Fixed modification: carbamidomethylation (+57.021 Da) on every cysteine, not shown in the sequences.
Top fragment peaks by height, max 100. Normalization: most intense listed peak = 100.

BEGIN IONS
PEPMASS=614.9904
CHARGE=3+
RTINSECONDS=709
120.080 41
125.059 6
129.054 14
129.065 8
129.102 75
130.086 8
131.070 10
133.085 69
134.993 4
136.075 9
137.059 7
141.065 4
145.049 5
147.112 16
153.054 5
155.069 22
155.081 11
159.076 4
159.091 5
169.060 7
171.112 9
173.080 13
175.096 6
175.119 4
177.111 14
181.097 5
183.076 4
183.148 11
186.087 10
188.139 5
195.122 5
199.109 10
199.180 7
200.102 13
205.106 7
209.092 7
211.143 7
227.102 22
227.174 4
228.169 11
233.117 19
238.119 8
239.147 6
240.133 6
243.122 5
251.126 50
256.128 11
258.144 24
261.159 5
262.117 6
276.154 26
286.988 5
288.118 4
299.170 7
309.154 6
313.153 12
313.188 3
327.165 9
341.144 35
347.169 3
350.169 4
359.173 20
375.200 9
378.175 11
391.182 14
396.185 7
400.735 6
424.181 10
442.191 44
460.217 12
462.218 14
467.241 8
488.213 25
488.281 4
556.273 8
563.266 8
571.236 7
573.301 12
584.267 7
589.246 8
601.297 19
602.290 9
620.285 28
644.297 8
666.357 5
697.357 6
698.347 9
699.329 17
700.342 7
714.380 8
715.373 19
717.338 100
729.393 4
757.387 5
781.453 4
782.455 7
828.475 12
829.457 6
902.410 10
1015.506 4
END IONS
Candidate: VKPENFLLGQPGTADEK (confidence 99%)
Chemical formula: C82H131N21O27; Observed mass: 1841.949 Da; Termini: one end was not made by the enzyme; Order not shown by the fragments: V1-K2, P3-F6, G9-Q10
Ions assigned: 147.112 [y1], 276.154 [y2], 391.182 [y3], 462.218 [y4], 563.266 [y5], 620.285 [y6], 717.338 [y7], 359.173 [y7^2], 902.410 [y9], 1015.506 [y10], 228.169 [b2], 715.373 [b6], 129.102 [y1-18], 130.086 [y1-17], 258.144 [y2-18], 699.329 [y7-18], 350.169 [y7-18^2], 211.143 [b2-17], 697.357 [b6-18], 698.347 [b6-17], 238.119 [internal PGT-18], 256.128 [internal PGT], 288.118 [internal TAD], 299.170 [internal LGQ], 327.165 [internal PGTA], 341.144 [internal PEN], 375.200 [internal NFL], 442.191 [internal PGTAD], 488.213 [internal PENF], 488.281 [internal NFLL], 571.236 [internal PGTADE], 601.297 [internal PENFL], 714.380 [internal PENFLL], 120.080 [F immonium]

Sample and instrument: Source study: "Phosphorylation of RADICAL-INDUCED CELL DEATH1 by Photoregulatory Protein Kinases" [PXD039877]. In terms of species, the sample is from Arabidopsis thaliana. The study asks which kinases phosphorylate the plant transcriptional co-regulator RCD1 and where. Recombinant GST-RCD1 was phosphorylated in vitro by each of four photoregulatory protein kinases (PPK1-4) or left without kinase, and phosphopeptides were mapped by LC-MS/MS; an in vivo immunoprecipitate of RCD1 from Arabidopsis was also analysed. Conditions of this sample: material: recombinant GST-RCD1 protein; treatment: in vitro kinase assay with GST-PPK2; extract: TiO2 phosphopeptide enrichment. Digestion was done with trypsin. Note that the data were acquired on Q Exactive HF with HCD fragmentation.